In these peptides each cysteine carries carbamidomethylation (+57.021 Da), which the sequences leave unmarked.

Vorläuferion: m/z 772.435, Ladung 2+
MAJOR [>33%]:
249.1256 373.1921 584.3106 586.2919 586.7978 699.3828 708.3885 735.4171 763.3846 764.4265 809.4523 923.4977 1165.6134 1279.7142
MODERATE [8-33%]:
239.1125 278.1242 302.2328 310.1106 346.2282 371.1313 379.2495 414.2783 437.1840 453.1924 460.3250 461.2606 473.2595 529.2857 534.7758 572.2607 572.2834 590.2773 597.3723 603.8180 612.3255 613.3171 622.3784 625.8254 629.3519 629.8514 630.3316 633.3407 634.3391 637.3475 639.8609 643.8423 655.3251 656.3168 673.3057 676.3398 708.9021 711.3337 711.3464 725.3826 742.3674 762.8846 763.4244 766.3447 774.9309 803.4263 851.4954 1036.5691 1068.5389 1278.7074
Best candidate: KHLEINPDHSIIK
Confidence: firm
Runners-up: nothing close
Modified residues: none; Chemical formula: C69H114N20O20; Share of listed intensity explained: 31%; Backbone bonds with an ion: 8 of 12; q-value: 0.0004; Order taken from the database: E4-I5, P7-D8, H9-S10
Annotated peaks: 379.25 (b3); 586.29 (b10^2+); 597.37 (y5); 639.86 (y11^2+); 699.38 (b12^2+); 708.39 (y12^2+); 735.42 (b6); 763.42 (precursor-18^2+); 809.45 (y7); 923.50 (y8); 1165.61 (y10); 1278.71 (y11)

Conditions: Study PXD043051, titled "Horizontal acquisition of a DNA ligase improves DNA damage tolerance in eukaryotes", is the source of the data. Sampled organism(s): Adineta vaga. Sample details: material: whole animal soluble protein extract. Protease for the digest: trypsin. Run on timsTOF Pro.